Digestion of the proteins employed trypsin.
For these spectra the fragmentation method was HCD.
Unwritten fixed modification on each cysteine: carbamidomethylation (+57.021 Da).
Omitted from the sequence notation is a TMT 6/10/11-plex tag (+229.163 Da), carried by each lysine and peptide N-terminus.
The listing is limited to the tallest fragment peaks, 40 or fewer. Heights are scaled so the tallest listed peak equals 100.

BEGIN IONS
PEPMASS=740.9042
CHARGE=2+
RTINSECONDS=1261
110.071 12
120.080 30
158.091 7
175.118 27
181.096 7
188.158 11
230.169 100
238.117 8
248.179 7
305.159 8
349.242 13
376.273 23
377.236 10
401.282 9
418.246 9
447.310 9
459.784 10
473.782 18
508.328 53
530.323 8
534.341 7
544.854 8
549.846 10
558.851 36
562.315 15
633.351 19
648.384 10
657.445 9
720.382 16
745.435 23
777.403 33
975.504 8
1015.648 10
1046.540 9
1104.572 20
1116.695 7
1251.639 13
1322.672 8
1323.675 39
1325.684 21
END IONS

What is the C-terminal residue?
Residue: arginine (R).

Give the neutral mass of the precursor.
It comes to 1479.794 Da, via (m/z − 1.00728) × 2.

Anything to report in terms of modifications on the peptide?
No reportable modification.

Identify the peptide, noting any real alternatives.
FGGAASGPTALFR
Probability: 0.99

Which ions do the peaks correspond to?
{"230.17": "cleaved tag", "777.40": "b7", "120.08": "Imm-F", "175.12": "y1", "1104.57": "y12", "633.35": "b5", "720.38": "b6", "562.32": "b4", "349.24": "a1", "377.24": "b1", "1046.54": "b10", "418.25": "y3-NH3", "305.16": "y2-NH3", "975.50": "b9", "158.09": "y1-NH3"}

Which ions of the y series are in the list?
y1 and y12.

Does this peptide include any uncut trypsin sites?
The peptide contains none.

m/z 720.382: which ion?
The signal at m/z 720.382 corresponds to b6, namely the first 6 residues (FGGAAS), charge 1+.